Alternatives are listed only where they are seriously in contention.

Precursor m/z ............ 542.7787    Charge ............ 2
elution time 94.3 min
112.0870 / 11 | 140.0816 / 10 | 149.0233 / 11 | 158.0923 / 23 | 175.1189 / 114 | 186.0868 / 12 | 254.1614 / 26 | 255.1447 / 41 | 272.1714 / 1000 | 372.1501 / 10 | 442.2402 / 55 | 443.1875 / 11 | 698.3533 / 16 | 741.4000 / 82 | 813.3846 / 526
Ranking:
#1 (cam)-GAADAVRDPR 70%
#2 something unlisted 30%
Observed mass: 1083.543 Da
Peaks accounted for: y2 272.1714; b8 813.3846; y1 175.1189; internal DAVR 442.2402; y2-NH3 255.1447; y2-H2O 254.1614; a2 158.0923; b7 698.3533; b2 186.0868; b5 443.1875; imm R-NH3 112.0870; b4 372.1501

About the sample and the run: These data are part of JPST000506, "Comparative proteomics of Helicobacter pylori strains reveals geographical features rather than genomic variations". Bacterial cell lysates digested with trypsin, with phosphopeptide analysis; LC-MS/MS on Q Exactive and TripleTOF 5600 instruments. Conditions of this sample: organism: Helicobacter pylori. Protease: trypsin.